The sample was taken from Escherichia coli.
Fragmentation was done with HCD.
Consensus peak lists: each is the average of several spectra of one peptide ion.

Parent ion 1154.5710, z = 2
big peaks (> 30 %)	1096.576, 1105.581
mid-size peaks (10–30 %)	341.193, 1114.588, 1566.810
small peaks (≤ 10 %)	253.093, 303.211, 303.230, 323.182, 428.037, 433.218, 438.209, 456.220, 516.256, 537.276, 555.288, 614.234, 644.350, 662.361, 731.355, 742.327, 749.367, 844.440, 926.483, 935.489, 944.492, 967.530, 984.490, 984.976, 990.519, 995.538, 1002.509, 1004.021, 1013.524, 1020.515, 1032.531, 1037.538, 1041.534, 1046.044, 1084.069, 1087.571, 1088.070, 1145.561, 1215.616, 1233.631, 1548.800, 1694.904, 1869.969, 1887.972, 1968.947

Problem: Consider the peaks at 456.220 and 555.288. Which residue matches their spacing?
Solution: The step is 99.068; valine (V) has residue mass 99.068 and matches it.

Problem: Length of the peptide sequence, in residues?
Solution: Its length is 20 residues.

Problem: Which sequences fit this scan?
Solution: FERT(+79.97)KPHVNVGTIGHVDHGK
Confidence: very high, 99%

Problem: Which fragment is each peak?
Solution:
253.093,internal-DH
323.182,y3-H2O
341.193,y3
433.218,b3
438.209,y4-H2O
456.220,y4
516.256,b4-H3PO4
537.276,y5-H2O
555.288,y5
614.234,b4
644.350,b5-H3PO4
731.355,y7-H2O
742.327,b5
749.367,y7
844.440,y8-H2O
935.489,b17-H3PO4++
967.530,y18-H3PO4++
1002.509,y10-H2O
1004.021,b18-H3PO4++
1020.515,y10
1032.531,b19-H3PO4++
1105.581,prec-H3PO4++
1145.561,prec-H2O++
1215.616,y12-H2O
1233.631,y12
1548.800,y15-H2O
1566.810,y15
1694.904,y16
1869.969,b17-H3PO4

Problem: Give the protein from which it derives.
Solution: Elongation factor Tu 2 (tufB, P0CE48), residues 6 to 25; the same sequence is also encoded elsewhere (other genes: 1).

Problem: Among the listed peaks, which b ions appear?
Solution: b3, b4 and b5.